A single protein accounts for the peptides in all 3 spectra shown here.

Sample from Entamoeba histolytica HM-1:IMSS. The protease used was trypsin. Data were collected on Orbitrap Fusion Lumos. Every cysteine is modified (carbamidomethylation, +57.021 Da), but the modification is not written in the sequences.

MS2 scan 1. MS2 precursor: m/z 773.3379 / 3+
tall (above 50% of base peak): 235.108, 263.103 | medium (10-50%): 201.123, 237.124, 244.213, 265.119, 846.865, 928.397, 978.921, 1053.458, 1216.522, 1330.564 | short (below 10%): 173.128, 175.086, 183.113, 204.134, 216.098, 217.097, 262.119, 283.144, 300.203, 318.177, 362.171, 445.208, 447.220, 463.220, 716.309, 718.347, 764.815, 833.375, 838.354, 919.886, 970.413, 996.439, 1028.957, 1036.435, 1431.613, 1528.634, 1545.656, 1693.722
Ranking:
- DFVTYFNTNYGYDRDENGK	firm
Identified fragments:
204.134  y2+
318.177  y3+
447.220  y4+
718.347  y6+
833.375  y7+
996.439  y8+
1053.458  y9+
1216.522  y10+
1330.564  y11+
1431.613  y12+
716.309  y12++
1545.656  y13+
846.865  y14++
928.397  y15++
978.921  y16++
263.103  b2+
362.171  b3+
463.220  b4+
1036.435  y9-NH3+
1528.634  y13-NH3+
764.815  y13-NH3++
838.354  y14-NH3++
919.886  y15-NH3++
445.208  b4-H2O+
235.108  a2+
173.128  internal-VT-CO
183.113  internal-VT-H2O
201.123  internal-VT
216.098  internal-NT
237.124  internal-TY-CO
262.119  internal-FN
265.119  internal-TY

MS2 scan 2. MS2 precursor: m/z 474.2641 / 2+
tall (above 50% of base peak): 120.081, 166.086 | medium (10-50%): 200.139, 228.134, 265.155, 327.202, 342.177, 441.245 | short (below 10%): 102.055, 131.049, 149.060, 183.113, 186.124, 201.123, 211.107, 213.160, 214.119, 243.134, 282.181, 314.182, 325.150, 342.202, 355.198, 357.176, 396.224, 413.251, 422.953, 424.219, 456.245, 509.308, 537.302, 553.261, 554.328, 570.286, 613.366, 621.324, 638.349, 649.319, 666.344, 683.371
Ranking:
- NLNVLEVF	firm
Identified fragments:
166.086  y1+
265.155  y2+
228.134  b2+
342.177  b3+
441.245  b4+
554.328  b5+
683.371  b6+
211.107  b2-NH3+
325.150  b3-NH3+
424.219  b4-NH3+
537.302  b5-NH3+
666.344  b6-NH3+
200.139  a2+
314.182  a3+
413.251  a4+
186.124  internal-NV-CO
213.160  internal-VL
214.119  internal-NV
243.134  internal-LE
327.202  internal-LNV
342.202  internal-VLE
456.245  internal-NVLE
102.055  imm E
120.081  imm F

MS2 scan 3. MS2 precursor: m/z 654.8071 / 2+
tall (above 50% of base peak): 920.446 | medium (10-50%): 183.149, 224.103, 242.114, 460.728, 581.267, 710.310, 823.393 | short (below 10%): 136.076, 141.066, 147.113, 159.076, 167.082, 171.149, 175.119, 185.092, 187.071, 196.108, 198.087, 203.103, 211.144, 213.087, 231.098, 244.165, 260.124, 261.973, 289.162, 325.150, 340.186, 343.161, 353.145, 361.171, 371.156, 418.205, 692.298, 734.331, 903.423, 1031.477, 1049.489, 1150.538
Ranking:
- GTTEPIEYEGGR	firm
Identified fragments:
175.119  y1+
289.162  y3+
418.205  y4+
581.267  y5+
710.310  y6+
823.393  y7+
920.446  y8+
460.728  y8++
1049.489  y9+
1150.538  y10+
159.076  b2+
260.124  b3+
692.298  y6-H2O+
903.423  y8-NH3+
1031.477  y9-H2O+
141.066  b2-H2O+
242.114  b3-H2O+
371.156  b4-H2O+
183.149  internal-PI-CO
185.092  internal-TT-H2O
187.071  internal-EG
203.103  internal-TT
211.144  internal-PI
213.087  internal-TE-H2O
231.098  internal-TE
340.186  internal-EPI
136.076  imm Y

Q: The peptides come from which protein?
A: protein disulfide-isomerase (EHI_071590, C4MB38).

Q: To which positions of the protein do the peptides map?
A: GTTEPIEYEGGR (131-142), DFVTYFNTNYGYDRDENGK (261-279), NLNVLEVF (361-368).

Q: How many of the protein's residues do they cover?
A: They account for 39 of the protein's 368 residues (11%).